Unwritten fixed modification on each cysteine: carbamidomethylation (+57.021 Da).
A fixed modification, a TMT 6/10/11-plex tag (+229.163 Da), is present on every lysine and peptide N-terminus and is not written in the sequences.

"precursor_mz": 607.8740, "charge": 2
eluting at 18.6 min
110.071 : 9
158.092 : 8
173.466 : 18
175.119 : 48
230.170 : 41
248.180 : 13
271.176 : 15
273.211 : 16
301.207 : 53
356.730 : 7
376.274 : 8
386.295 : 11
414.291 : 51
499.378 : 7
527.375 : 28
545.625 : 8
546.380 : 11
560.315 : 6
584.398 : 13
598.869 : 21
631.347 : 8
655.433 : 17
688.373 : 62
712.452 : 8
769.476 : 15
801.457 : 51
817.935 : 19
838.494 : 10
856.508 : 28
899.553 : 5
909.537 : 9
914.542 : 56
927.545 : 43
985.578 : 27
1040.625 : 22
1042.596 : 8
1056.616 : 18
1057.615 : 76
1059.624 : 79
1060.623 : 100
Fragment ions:
* 175.119 = y1 +R
* 560.315 = y6
* 631.347 = y7 +A
* 688.373 = y8 +G
* 801.457 = y9 +I
* 914.542 = y10 +L
* 301.207 = b1 +A
* 414.291 = b2 +L
* 527.375 = b3 +I
* 584.398 = b4 +G
* 655.433 = b5 +A
* 712.452 = b6 +G
* 769.476 = b7 +G
* 856.508 = b8 +S
* 927.545 = b9 +A
* 1040.625 = b10 +L
* 158.092 = y1-NH3
* 271.176 = y2-NH3
* 838.494 = b8-H2O
* 909.537 = b9-H2O
* 273.211 = a1
* 386.295 = a2
* 499.378 = a3
* 899.553 = a9
* 598.869 = parent-H2O 2+
* 230.170 = intact tag
Best candidate: ALIGAGGSALR [almost certain, 99%]
Formula: C50[13C]4H96N15[15N]O15; Theoretical neutral mass: 1213.7346 Da; Mass error: -0.9 ppm; Explained intensity: 62%; Cleavages seen: 10 of 10; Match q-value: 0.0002; Measured neutral mass: 1213.733 Da; Residues the ladder does not order: none

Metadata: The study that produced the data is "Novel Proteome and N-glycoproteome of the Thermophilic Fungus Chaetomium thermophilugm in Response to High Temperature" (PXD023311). In terms of species, the sample is from Thermochaetoides thermophila. Sample conditions: strain: CGMCC 3.17990; material: mycelium; medium: CCM medium; time: 3 days growth; temperature: 30, 50 and 55 °C mixed in one TMT set; fraction: 15. The protease here was trypsin. The peptide ions were fragmented by HCD; the mass spectrometer was Q Exactive Plus.